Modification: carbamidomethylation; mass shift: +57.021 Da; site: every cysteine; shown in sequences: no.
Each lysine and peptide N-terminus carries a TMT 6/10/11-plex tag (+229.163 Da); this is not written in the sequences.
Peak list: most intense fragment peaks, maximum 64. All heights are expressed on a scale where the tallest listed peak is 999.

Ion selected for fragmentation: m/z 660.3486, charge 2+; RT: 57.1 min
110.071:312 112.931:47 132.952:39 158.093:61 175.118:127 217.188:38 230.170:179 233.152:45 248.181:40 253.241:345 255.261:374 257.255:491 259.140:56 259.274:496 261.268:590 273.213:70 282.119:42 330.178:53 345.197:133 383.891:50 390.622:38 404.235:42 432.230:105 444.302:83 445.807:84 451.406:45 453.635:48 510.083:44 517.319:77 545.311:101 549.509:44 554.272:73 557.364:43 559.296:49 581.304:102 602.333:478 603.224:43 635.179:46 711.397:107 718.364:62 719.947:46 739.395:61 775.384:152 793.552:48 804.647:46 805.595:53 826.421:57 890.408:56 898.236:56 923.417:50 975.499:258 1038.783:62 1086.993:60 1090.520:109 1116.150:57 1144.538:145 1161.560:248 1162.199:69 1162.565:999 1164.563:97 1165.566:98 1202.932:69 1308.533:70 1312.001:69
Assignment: DSLGHSFATR
ID confidence: high
Formula: C54[13C]4H91N16[15N]O18 | Precursor error: -0.5 ppm | Intensity explained: 31% | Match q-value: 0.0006 | Source protein: 40S ribosomal protein S4 (MGAL_10B081526, A0A8B6FLH7) | Measured neutral mass: 1318.683 Da | Residues whose order the peaks leave open: F7-T9
Interpreted peaks:
| m/z | ion |
|---|---|
| 602.333 | b4 |
| 110.071 | immonium H |
| 975.499 | y9 |
| 230.170 | whole tag |
| 775.384 | y7 |
| 345.197 | b1 |
| 175.118 | y1 |
| 711.397 | a5 |
| 432.230 | b2 |
| 581.304 | y5 |
| 545.311 | b3 |
| 517.319 | a3 |
| 718.364 | y6 |
| 158.093 | y1-17 |
| 739.395 | b5 |
| 826.421 | b6 |
| 259.140 | y2-17 |
| 330.178 | y3-17 |
| 404.235 | a2 |
| 282.119 | GHS internal |

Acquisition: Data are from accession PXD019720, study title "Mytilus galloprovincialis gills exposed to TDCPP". The sample was sourced from Mytilus galloprovincialis. Peptides were produced with trypsin as the protease. What were the spectra measured on? LTQ Orbitrap Elite.